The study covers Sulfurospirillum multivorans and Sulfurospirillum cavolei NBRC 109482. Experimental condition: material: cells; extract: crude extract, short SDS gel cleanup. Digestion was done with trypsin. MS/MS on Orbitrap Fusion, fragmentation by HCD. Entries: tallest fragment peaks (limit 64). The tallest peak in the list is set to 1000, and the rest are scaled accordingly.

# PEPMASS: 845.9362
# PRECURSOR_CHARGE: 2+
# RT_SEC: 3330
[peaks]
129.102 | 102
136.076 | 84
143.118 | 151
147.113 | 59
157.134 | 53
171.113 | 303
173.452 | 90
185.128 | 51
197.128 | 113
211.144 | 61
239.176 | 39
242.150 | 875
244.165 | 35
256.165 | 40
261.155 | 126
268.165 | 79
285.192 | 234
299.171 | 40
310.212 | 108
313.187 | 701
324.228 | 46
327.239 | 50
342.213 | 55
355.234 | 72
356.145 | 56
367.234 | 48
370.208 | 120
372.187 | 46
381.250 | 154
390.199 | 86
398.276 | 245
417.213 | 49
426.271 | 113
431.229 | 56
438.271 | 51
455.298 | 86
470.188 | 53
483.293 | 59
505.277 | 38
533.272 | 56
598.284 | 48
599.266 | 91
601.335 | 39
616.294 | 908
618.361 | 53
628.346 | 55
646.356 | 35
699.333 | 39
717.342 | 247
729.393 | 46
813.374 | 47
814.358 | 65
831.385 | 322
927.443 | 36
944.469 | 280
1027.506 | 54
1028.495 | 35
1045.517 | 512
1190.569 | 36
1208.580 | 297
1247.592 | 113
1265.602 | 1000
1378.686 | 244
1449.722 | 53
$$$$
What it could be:
#1 GLAALGYTLNTPEENK (prob. 99%)
Mods: none; Elemental formula: C74H119N19O26; Calculated mass: 1689.8574 Da; Precursor error: +0.3 ppm; Order not shown by the fragments: G1-L2, P12-E13
What each peak is: 129.102 y1-H2O; 136.076 imm. Y; 143.118 a2; 147.113 y1; 157.134 internal-LA-CO; 171.113 b2; 185.128 internal-LA; 242.150 b3; 256.165 internal-LAA; 261.155 y2; 285.192 a4; 313.187 b4; 356.145 internal-PEE; 372.187 y3-H2O; 390.199 y3; 398.276 a5; 426.271 b5; 455.298 a6; 470.188 internal-PEEN; 483.293 b6; 598.284 y5-H2O; 599.266 y5-NH3; 616.294 y5; 618.361 a7; 628.346 b7-H2O; 646.356 b7; 699.333 y6-H2O; 717.342 y6; 729.393 b8-H2O; 813.374 y7-H2O; 814.358 y7-NH3; 831.385 y7; 927.443 y8-NH3; 944.469 y8; 1027.506 y9-H2O; 1028.495 y9-NH3; 1045.517 y9; 1190.569 y10-H2O; 1208.580 y10; 1247.592 y11-H2O; 1265.602 y11; 1378.686 y12; 1449.722 y13